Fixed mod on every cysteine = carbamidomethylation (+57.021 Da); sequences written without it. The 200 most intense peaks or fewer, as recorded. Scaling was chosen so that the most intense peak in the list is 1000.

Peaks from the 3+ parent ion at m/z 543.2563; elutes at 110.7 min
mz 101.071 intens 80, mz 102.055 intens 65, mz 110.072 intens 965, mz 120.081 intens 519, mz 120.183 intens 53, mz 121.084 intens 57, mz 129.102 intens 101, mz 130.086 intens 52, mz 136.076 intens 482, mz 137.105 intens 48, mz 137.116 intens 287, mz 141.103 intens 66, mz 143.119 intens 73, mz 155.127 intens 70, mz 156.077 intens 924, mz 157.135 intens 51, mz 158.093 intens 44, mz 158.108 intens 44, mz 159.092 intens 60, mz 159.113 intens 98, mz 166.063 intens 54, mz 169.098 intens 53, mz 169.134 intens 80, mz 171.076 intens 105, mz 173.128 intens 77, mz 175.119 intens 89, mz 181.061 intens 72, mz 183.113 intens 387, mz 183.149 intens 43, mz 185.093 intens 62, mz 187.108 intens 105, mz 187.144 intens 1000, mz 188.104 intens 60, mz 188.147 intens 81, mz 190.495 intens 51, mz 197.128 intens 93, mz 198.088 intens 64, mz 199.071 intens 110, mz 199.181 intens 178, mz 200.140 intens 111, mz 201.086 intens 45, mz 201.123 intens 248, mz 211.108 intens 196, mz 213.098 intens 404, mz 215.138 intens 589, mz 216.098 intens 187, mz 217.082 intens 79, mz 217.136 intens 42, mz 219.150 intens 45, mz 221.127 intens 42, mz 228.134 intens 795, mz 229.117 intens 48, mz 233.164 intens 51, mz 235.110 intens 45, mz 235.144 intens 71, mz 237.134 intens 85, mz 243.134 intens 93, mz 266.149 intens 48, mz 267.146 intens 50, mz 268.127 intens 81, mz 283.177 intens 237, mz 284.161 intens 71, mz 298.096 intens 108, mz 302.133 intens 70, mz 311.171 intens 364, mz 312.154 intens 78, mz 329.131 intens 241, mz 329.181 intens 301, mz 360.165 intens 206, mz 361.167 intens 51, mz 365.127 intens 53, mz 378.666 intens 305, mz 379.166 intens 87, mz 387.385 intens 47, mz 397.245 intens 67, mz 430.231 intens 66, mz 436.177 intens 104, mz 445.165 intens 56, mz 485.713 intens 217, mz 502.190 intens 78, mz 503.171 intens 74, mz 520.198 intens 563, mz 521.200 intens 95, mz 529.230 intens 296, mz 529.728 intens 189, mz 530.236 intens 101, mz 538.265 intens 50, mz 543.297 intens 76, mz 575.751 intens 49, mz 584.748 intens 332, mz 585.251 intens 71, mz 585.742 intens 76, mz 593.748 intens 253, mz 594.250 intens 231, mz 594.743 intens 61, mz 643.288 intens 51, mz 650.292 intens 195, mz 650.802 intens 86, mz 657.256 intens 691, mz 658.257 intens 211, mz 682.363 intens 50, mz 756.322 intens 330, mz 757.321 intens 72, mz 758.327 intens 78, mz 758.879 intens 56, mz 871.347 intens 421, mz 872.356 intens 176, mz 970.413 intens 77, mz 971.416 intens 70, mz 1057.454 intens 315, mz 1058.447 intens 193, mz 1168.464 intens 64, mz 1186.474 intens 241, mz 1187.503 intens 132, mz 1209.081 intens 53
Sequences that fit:
1. INTLESVDVHCFGH - 99%
Elemental formula: C70H106N20O23S | Mass error: +0.6 ppm | Explained intensity: 72% | Bonds covered: 12 of 13 | Species: Homo sapiens | Precursor neutral mass: 1626.747 Da | Stretches of unproven order: I1-N2
Annotation:
102.055,imm(E)
110.072,imm(H)
120.081,imm(F)
121.084,imm(F) iso1
156.077,y1
159.113,internal SV-CO
169.098,internal SV-H2O
187.108,internal SV
187.144,internal TL-CO
188.104,internal NT-CO
188.147,internal TL-CO iso1
197.128,internal TL-H2O
198.088,internal NT-H2O
199.071,internal ES-H2O
200.140,a2
211.108,b2-NH3
213.098,y2
215.138,internal TL
216.098,internal NT
217.082,internal ES
228.134,b2
237.134,internal VH
243.134,internal LE
298.096,internal HC
302.133,internal SVD
311.171,b3-H2O
312.154,b3-NH3
329.131,y5++
329.181,b3
360.165,y3
361.167,y3 iso1
365.127,internal CFG
378.666,y6++
379.166,y6++ iso1
436.177,y7++
445.165,internal HCF
485.713,y8++
520.198,y4
521.200,y4 iso1
529.230,y9++
529.728,y9++ iso1
584.748,y10-H2O++
585.251,y10-H2O++ iso1
593.748,y10++
594.250,y10++ iso1
650.292,y11++
657.256,y5
658.257,y5 iso1
756.322,y6
757.321,y6 iso1
871.347,y7
872.356,y7 iso1
970.413,y8
971.416,y8 iso1
1057.454,y9
1168.464,y10-H2O
1186.474,y10

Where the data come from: Sample species: Homo sapiens. FFPE slices deparaffinised, lysed in SDS/DTT, mixed with super-SILAC standard, FASP trypsin digestion, six-fraction SAX (pH 11–3), C18 StageTips; nanoLC on 50 cm C18 column, Q Exactive data-dependent HCD (top10 batch 1, top5 batch 2). Sample conditions: material: formalin-fixed paraffin-embedded tumor tissue; clinical group: diffuse large B-cell lymphoma; mixed: patient tumor and super-SILAC cell line standard; extract: tryptic peptides, strong anion exchange fractionation. The method of fragmentation was HCD.